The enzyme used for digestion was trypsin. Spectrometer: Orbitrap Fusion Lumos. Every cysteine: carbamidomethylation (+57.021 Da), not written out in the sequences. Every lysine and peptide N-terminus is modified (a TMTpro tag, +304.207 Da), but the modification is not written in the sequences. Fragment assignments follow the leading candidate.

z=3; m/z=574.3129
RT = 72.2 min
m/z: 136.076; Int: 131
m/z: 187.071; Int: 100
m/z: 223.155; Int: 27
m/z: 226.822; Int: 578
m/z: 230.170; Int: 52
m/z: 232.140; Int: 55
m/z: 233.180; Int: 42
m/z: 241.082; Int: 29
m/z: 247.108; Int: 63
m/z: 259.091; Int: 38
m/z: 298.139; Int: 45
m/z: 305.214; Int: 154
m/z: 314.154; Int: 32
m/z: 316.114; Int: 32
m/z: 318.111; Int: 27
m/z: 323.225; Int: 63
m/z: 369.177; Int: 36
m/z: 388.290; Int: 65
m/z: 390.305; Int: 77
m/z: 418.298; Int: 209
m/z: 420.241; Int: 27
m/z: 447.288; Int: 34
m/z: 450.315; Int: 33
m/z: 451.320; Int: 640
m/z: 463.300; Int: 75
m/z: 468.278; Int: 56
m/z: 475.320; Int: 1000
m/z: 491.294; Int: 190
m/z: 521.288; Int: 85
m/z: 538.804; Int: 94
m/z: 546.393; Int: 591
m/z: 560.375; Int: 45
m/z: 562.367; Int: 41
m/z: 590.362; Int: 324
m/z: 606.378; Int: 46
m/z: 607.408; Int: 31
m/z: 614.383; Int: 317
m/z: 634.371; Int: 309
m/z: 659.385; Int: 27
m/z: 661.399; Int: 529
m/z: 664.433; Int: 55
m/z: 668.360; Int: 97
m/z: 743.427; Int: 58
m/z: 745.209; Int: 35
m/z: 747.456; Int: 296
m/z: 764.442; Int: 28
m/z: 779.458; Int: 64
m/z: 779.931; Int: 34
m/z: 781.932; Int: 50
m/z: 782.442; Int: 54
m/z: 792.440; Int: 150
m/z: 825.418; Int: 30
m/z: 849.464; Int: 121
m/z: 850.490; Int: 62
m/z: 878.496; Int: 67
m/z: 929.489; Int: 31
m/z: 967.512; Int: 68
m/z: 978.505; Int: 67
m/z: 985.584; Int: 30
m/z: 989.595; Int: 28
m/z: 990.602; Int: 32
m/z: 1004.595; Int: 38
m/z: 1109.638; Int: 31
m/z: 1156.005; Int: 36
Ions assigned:
451.320: y1 +K
614.383: y2 +Y
743.427: y3 +E
929.489: y5 +GE
491.294: b1 +W
590.362: b2 +V
661.399: b3 +A
792.440: b4 +M
849.464: b5 +G
978.505: b6 +E
463.300: a1
562.367: a2
764.442: a4
316.114: internal GEE
318.111: internal MGE
136.076: imm. Y
305.214: whole tag
Assignment: WVAMGEEYK
Conf.: 99%
PTMs: only the fixed ones
Chemical formula: C67[13C]14H123N13[15N]4O21S
Calculated monoisotopic mass: 1719.9151 Da
Bond coverage: 8 of 8
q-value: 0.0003
Observed mass: 1719.917 Da